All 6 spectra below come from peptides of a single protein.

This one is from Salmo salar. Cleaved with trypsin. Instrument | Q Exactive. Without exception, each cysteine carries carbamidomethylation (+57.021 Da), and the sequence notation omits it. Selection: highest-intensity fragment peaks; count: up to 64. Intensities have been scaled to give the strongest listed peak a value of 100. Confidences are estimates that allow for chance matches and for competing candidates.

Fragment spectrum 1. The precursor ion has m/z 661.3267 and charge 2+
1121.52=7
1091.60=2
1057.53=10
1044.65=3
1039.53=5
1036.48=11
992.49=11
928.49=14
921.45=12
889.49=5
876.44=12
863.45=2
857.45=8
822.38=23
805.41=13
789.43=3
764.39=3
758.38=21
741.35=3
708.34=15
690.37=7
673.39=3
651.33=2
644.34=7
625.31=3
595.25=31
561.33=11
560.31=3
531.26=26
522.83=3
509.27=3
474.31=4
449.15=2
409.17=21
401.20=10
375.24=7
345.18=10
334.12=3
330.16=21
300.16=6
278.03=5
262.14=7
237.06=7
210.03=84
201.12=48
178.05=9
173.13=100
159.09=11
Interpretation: SLEAVNIWM(ox)DK [confident]
Fragment assignments: [(159.09, "imm(W)"), (173.13, "a2"), (201.12, "b2"), (262.14, "y2"), (300.16, "int. EAV"), (330.16, "b3"), (334.12, "int. WM(ox)"), (345.18, "y3-CH4SO"), (401.20, "b4"), (409.17, "y3"), (449.15, "int. WM(ox)D"), (531.26, "y4-CH4SO"), (595.25, "y4"), (644.34, "y5-CH4SO"), (708.34, "y5"), (758.38, "y6-CH4SO"), (822.38, "y6"), (857.45, "y7-CH4SO"), (921.45, "y7"), (928.49, "y8-CH4SO"), (992.49, "y8"), (1057.53, "y9-CH4SO"), (1121.52, "y9")]

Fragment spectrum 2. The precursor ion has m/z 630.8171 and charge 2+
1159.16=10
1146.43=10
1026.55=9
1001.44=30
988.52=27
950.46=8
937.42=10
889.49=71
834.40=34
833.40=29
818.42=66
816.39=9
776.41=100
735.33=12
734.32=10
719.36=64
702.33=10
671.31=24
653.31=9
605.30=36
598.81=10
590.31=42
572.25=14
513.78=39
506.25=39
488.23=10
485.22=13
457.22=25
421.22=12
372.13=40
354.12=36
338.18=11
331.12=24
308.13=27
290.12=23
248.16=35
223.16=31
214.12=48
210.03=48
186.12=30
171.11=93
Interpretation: M(ox)SHLSVSENIK [confident]
Fragment assignments: [(308.13, "b3-CH4SO"), (331.12, "int. SEN"), (338.18, "int. SHL"), (354.12, "b3-H2O"), (372.13, "b3"), (421.22, "b4-CH4SO"), (457.22, "a4"), (485.22, "b4"), (513.78, "y9^2"), (572.25, "b5"), (590.31, "y5"), (598.81, "prec-CH4SO^2"), (653.31, "b6-H2O"), (671.31, "b6"), (776.41, "y7"), (889.49, "y8"), (1001.44, "b9"), (1026.55, "y9")]

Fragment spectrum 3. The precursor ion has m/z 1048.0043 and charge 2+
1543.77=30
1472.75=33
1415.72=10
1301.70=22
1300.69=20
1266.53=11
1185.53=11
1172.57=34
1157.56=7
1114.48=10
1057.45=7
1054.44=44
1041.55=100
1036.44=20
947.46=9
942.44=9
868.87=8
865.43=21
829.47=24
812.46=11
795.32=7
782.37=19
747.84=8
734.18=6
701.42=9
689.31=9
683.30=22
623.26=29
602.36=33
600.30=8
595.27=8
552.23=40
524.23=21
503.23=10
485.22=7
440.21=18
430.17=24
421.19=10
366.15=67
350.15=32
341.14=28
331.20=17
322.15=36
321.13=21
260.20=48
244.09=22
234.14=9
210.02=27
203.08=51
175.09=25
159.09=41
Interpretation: AMYWAGDKMPDQVNEVLK [confident]
Fragment assignments: [(159.09, "imm(W)"), (175.09, "a2"), (203.08, "b2"), (244.09, "int. DQ"), (260.20, "y2"), (322.15, "int. YW-CO"), (341.14, "int. PDQ"), (350.15, "int. YW"), (366.15, "b3"), (421.19, "int. YWA"), (430.17, "int. WAGD"), (440.21, "int. PDQV"), (524.23, "a4"), (552.23, "b4"), (595.27, "a5"), (602.36, "y5"), (623.26, "b5"), (683.30, "int. PDQVNE"), (701.42, "y6"), (795.32, "b7"), (812.46, "y7-NH3"), (829.47, "y7"), (865.43, "y15^2"), (868.87, "b15^2"), (1036.44, "b9-H2O"), (1041.55, "y9"), (1054.44, "b9"), (1266.53, "b11"), (1300.69, "y11"), (1301.70, "y11 isotope"), (1415.72, "y12"), (1472.75, "y13"), (1543.77, "y14")]

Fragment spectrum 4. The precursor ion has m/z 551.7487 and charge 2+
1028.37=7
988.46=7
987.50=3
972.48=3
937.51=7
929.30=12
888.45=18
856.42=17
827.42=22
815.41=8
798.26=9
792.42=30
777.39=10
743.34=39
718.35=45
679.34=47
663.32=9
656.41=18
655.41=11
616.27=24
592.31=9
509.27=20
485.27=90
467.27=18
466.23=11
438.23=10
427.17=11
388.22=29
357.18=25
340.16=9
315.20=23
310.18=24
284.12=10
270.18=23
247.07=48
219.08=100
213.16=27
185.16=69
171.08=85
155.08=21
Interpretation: DMLSM(ox)AQYK [confident]
Fragment assignments: [(219.08, "a2"), (247.07, "b2"), (310.18, "y2"), (438.23, "y3"), (509.27, "y4"), (592.31, "y5-CH4SO"), (679.34, "y6-CH4SO"), (743.34, "y6"), (792.42, "y7-CH4SO"), (856.42, "y7")]

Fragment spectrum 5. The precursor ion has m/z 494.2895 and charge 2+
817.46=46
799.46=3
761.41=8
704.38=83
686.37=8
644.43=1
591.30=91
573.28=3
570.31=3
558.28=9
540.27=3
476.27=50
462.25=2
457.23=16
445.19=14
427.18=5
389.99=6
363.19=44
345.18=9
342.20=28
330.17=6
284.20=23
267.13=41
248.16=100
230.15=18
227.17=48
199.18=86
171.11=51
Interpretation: GLLLDIDTK [confident]
Fragment assignments: [(171.11, "b2"), (199.18, "int. LL-CO"), (227.17, "int. LL"), (230.15, "y2-H2O"), (248.16, "y2"), (284.20, "b3"), (330.17, "int. IDT"), (342.20, "int. LLD"), (345.18, "y3-H2O"), (363.19, "y3"), (445.19, "int. DIDT"), (457.23, "int. LDID"), (476.27, "y4"), (573.28, "y5-H2O"), (591.30, "y5"), (686.37, "y6-H2O"), (704.38, "y6"), (799.46, "y7-H2O"), (817.46, "y7")]

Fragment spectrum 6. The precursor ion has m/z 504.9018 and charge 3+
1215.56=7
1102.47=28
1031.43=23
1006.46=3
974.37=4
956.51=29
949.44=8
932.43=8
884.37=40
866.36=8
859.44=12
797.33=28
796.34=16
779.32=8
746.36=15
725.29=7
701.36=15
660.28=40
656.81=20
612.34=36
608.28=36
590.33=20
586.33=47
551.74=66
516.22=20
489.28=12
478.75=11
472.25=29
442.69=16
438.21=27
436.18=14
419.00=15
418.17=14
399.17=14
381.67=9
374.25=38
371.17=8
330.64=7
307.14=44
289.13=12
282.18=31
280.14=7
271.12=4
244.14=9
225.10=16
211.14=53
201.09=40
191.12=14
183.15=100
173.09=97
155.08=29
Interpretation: AEPLAFSHSHECK [confident]
Fragment assignments: [(173.09, "a2"), (183.15, "int. PL-CO"), (201.09, "b2"), (211.14, "int. PL"), (225.10, "int. SH"), (282.18, "int. PLA"), (289.13, "y2-H2O"), (307.14, "y2"), (330.64, "y5^2"), (399.17, "y6^2"), (418.17, "y3-H2O"), (436.18, "y3"), (438.21, "y11^3"), (442.69, "y7^2"), (516.22, "y8^2"), (551.74, "y9^2"), (608.28, "y10^2"), (656.81, "y11^2"), (660.28, "y5"), (779.32, "y6-H2O"), (797.33, "y6"), (866.36, "y7-H2O"), (884.37, "y7"), (1031.43, "y8"), (1102.47, "y9"), (1215.56, "y10")]

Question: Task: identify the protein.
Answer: Apolipoprotein B-100 (LOC106571178, A0A1S3M854).